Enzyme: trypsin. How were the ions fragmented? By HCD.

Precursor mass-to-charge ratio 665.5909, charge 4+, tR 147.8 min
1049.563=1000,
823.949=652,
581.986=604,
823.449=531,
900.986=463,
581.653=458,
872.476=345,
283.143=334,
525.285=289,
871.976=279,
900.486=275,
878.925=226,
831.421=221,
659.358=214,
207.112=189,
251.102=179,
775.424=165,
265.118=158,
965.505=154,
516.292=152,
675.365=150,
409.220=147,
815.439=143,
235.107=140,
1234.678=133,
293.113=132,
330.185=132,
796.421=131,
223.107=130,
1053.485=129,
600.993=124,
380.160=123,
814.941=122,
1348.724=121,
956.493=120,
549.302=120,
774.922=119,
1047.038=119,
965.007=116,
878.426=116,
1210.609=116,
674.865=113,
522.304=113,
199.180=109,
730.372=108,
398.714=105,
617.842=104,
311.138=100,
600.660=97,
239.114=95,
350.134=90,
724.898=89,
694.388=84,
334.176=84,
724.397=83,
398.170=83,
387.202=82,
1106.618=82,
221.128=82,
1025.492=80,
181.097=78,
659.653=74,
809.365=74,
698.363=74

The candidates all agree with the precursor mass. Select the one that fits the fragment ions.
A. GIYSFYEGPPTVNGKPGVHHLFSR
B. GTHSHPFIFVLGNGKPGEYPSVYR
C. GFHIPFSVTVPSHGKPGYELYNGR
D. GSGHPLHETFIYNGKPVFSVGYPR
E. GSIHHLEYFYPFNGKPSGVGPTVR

The answer is GIYSFYEGPPTVNGKPGVHHLFSR, option A.

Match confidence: firm
Ions assigned: 409.220 [y3], 522.304 [y4], 659.358 [y5], 330.185 [y5++], 796.421 [y6], 398.714 [y6++], 1049.563 [y9], 525.285 [y9++], 1234.678 [y11], 617.842 [y11++], 1348.724 [y12], 674.865 [y12++], 724.397 [y13++], 774.922 [y14++], 823.449 [y15++], 549.302 [y15+++], 871.976 [y16++], 581.653 [y16+++], 900.486 [y17++], 600.660 [y17+++], 965.007 [y18++], 334.176 [b3], 814.941 [y15-NH3++], 956.493 [y18-NH3++], 207.112 [int. SF-CO], 223.107 [int. YS-CO], 235.107 [int. SF], 251.102 [int. YS], 265.118 [int. YE-CO], 283.143 [int. FY-CO], 293.113 [int. YE], 311.138 [int. FY], 350.134 [int. YEG], 380.160 [int. YSF-H2O], 398.170 [int. YSF], 581.986 [y16+++ isotope], 600.993 [y17+++ isotope], 675.365 [y12++ isotope], 724.898 [y13++ isotope], 775.424 [y14++ isotope], 815.439 [y15-NH3++ isotope], 823.949 [y15++ isotope], 872.476 [y16++ isotope], 900.986 [y17++ isotope], 965.505 [y18++ isotope]